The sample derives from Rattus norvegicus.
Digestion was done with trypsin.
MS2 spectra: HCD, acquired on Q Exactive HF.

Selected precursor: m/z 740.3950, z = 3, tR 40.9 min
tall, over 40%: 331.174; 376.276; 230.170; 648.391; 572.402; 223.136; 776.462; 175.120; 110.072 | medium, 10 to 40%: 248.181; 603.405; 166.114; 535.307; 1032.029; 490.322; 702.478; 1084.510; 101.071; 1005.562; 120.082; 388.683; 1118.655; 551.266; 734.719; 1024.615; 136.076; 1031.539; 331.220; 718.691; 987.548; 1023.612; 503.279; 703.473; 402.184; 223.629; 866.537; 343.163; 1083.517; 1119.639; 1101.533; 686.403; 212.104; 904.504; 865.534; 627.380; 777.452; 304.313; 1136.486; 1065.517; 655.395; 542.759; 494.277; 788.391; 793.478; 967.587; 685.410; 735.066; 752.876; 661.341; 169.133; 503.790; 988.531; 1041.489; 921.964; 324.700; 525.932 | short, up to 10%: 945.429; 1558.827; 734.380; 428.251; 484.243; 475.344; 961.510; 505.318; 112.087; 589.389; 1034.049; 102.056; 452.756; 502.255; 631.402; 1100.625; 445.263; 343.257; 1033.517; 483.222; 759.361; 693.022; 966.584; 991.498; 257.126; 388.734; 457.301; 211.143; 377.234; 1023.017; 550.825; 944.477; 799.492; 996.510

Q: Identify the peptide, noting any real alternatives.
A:
1) (+229.16)-FSALQQTLPVEN(+0.98)TDNRR, high

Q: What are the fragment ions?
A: 101.071 imm Q, 102.056 imm E, 112.087 imm R-NH3, 120.082 imm F, 166.114 y2++, 175.120 y1, 223.136 y3++, 230.170 intact tag, 331.174 y5++, 331.220 y2, 377.234 b1, 388.683 y6++, 445.263 y3, 535.307 b3, 542.759 y9-NH3++, 551.266 y9++, 648.391 b4, 661.341 y5, 734.380 parent-H2O+++, 734.719 parent-NH3+++, 776.462 b5, 904.504 b6, 921.964 y16++, 987.548 b7-H2O, 988.531 b7-NH3, 1005.562 b7, 1023.017 b16++, 1083.517 y9-H2O, 1084.510 y9-NH3, 1100.625 b8-H2O, 1101.533 y9, 1118.655 b8, 1558.827 b12

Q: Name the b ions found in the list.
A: b1, b3, b4, b5, b6, b7, b8, b12 and b16.

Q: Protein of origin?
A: Eukaryotic translation initiation factor 4 gamma 1 (Eif4g1, D3ZU13), residues 1124 to 1140; the same sequence is also encoded elsewhere (other genes: 2).